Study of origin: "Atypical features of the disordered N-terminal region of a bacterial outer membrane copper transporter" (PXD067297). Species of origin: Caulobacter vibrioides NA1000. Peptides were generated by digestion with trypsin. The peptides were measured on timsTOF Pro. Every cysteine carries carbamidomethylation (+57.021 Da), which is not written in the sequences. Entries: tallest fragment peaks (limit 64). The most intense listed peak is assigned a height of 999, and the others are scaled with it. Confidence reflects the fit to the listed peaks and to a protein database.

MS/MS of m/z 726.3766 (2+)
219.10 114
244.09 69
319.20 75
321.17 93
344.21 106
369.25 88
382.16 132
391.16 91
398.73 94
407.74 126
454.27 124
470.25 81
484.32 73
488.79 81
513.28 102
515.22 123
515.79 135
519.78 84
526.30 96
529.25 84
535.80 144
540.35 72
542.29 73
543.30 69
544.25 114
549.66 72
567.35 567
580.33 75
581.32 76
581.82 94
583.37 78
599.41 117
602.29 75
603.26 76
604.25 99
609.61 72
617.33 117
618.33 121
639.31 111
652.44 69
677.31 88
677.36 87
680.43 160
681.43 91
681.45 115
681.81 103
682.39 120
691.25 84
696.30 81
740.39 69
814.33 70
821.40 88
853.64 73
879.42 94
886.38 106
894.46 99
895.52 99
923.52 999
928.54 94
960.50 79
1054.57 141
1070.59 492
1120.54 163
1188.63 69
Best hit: LPATALIDQFYAE
Confidence: 99%
Modifications: none
Monoisotopic mass: 1450.7344 Da
Share of listed intensity explained: 35%
Observed mass: 1450.739 Da
Order not fixed by the main ion series: L1-A5, D8-Q9, A12-E13
Peak labels: 923.52 is b9 | 567.35 is b6 | 1070.59 is b10 | 680.43 is b7 | 382.16 is y3 | 454.27 is b5 | 219.10 is y2 | 895.52 is a9 | 652.44 is a7